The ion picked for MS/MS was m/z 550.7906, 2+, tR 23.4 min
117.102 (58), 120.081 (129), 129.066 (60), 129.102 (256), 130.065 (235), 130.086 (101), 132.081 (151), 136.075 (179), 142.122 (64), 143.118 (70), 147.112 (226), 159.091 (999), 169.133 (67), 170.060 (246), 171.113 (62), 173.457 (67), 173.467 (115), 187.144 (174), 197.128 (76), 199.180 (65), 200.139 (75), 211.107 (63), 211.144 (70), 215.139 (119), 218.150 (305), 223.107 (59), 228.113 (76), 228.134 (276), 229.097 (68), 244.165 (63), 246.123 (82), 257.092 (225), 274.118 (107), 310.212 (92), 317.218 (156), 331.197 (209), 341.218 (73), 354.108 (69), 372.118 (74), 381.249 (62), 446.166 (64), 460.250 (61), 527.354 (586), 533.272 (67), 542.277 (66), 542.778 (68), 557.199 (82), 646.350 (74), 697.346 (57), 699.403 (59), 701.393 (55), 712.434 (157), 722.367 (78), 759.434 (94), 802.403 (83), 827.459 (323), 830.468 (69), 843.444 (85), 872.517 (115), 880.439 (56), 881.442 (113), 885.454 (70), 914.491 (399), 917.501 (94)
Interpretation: WSDGQPLVAK
Confidence in the match: 99%
Modified residues: none | Molecular formula: C50H77N13O15 | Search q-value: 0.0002 | Residues the ladder does not order: P6-L7
Assignments: 129.102 y1-H2O+; 130.086 y1-NH3+; 143.118 internal VA-CO; 147.112 y1+; 159.091 imm(W); 171.113 internal VA; 200.139 y2-H2O+; 211.144 internal PL; 218.150 y2+; 246.123 a2+; 274.118 b2+; 310.212 internal PLV; 317.218 y3+; 381.249 internal PLVA; 446.166 b4+; 527.354 y5+; 542.277 precursor-NH3++; 542.778 precursor-NH3++ 13C; 557.199 b5-NH3+; 712.434 y7+; 827.459 y8+; 914.491 y9+

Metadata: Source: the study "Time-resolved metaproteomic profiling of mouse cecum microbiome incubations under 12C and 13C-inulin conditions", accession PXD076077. For digestion, trypsin was used. The instrument was Orbitrap Fusion, and the fragmentation method was HCD.